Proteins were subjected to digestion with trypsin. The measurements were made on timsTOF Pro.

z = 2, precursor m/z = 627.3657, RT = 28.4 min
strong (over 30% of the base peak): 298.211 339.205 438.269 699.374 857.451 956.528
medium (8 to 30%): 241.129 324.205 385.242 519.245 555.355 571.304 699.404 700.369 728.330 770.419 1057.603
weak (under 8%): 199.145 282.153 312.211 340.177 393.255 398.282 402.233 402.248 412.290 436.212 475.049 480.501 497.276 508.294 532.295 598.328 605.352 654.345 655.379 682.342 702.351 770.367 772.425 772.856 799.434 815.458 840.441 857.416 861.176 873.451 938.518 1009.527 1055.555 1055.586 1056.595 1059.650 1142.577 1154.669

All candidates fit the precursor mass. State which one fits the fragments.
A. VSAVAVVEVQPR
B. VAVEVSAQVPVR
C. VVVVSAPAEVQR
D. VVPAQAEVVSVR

Candidate C. b and y ion matches: 1 for A, 1 for B, 10 for C and 3 for D.

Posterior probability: 99%
Assigned peaks: 199.15 b_2, 298.21 b_3, 402.25 y_3, 555.36 b_6, 682.34 y_6-17, 699.37 y_6, 770.42 y_7, 857.45 y_8, 938.52 y_9-18, 956.53 y_9, 1055.59 y_10, 1056.60 y_10 13C, 1154.67 y_11